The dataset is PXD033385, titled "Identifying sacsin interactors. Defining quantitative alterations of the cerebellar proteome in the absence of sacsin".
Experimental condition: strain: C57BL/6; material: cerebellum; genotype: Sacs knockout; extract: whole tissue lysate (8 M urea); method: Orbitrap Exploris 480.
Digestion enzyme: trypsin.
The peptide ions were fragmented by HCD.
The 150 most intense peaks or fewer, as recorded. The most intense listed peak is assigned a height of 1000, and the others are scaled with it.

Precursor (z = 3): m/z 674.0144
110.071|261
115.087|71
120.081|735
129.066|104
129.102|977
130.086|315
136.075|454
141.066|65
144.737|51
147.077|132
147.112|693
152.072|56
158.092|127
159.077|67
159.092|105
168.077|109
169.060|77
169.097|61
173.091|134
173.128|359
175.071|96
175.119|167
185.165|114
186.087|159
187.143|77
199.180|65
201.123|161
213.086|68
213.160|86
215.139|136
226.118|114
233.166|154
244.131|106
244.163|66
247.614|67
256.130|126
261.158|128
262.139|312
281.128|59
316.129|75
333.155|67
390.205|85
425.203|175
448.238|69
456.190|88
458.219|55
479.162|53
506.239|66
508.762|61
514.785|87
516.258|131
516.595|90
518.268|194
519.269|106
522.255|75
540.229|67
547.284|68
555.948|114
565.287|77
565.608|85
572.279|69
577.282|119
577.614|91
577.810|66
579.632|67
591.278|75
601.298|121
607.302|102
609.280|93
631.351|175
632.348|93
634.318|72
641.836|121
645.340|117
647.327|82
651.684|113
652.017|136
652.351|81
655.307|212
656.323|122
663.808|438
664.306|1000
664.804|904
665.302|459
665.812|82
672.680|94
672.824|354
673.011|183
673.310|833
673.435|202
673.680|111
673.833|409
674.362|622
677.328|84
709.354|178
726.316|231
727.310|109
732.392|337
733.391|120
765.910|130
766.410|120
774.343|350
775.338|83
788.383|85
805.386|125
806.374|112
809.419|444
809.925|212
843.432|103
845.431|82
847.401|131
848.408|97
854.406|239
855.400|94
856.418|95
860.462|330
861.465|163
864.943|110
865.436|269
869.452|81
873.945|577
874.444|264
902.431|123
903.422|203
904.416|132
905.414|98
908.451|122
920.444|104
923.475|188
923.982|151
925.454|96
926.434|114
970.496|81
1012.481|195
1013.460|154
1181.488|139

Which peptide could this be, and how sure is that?
- SSVESLQNRVTELESVDK (90%)

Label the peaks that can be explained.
[(129.102, "y1-H2O"), (147.112, "y1"), (873.945, "y15^2+"), (809.419, "y14^2+"), (130.086, "y1-NH3"), (262.139, "y2"), (865.436, "y15-NH3^2+"), (874.444, "y15^2+ iso1"), (809.925, "y14^2+ iso1"), (903.422, "y8-NH3"), (923.475, "y16^2+"), (709.354, "y12^2+"), (923.982, "y16^2+ iso1"), (147.077, "a2"), (765.910, "y13^2+"), (256.130, "b3-H2O"), (902.431, "y8-H2O"), (766.410, "y13^2+ iso1"), (577.282, "y5"), (645.340, "y11^2+"), (864.943, "y15-H2O^2+"), (244.131, "y2-H2O"), (920.444, "y8"), (175.071, "b2"), (448.238, "y4")]

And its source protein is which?
TNF receptor-associated factor 3 (TRAF3, Q13114, Homo sapiens), residues 352 to 369; the same sequence is also encoded elsewhere (other genes: 1).

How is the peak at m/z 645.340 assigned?
You are looking at y11^2+ at m/z 645.340, which corresponds to the last 11 residues (NRVTELESVDK), charge 2+.

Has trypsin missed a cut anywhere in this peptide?
Yes: after R9 (1 in all).